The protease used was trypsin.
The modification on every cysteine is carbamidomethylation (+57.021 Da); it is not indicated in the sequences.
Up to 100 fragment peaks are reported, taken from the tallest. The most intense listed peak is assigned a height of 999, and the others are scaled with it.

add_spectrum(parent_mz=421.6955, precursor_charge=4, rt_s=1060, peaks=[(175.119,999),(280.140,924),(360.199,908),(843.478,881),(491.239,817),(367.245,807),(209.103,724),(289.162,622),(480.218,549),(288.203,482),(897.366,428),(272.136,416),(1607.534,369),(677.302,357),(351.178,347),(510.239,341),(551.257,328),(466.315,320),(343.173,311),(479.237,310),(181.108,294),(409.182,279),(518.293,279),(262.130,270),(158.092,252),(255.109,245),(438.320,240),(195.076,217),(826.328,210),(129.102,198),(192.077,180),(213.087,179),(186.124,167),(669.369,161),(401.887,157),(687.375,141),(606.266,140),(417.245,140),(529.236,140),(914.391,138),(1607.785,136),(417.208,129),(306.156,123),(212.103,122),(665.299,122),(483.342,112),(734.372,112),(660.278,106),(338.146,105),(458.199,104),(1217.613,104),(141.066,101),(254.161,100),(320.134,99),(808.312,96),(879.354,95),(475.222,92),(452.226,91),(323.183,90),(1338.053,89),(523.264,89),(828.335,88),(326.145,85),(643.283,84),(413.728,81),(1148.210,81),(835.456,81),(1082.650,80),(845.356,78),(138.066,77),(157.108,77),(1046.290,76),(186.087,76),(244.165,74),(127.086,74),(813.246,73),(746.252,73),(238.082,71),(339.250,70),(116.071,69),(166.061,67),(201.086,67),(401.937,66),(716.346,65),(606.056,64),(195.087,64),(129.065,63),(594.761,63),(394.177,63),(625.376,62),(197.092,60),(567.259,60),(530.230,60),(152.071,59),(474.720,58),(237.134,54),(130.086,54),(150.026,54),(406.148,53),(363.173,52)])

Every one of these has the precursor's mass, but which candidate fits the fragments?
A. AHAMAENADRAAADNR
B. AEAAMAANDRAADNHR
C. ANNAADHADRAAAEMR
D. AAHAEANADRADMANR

D, peptide AAHAEANADRADMANR.

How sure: confident, 98%
Annotation: {"y1": 175.119, "b3": 280.140, "y3": 360.199, "y4": 491.239, "y2": 289.162, "b5": 480.218, "y2-NH3": 272.136, "y6": 677.302, "b4": 351.178, "y9(2+)": 510.239, "b6": 551.257, "y3-NH3": 343.173, "internal AHAE": 409.182, "b3-H2O": 262.130, "y1-NH3": 158.092, "y5": 606.266, "y7(2+)": 417.208, "b7": 665.299, "y6-NH3": 660.278, "internal HAE": 338.146, "internal DRAD": 458.199, "internal HAE-H2O": 320.134, "a5": 452.226, "a4": 323.183, "a6": 523.264, "y1-H2O": 157.108, "y10(2+)": 567.259, "y8(2+)": 474.720}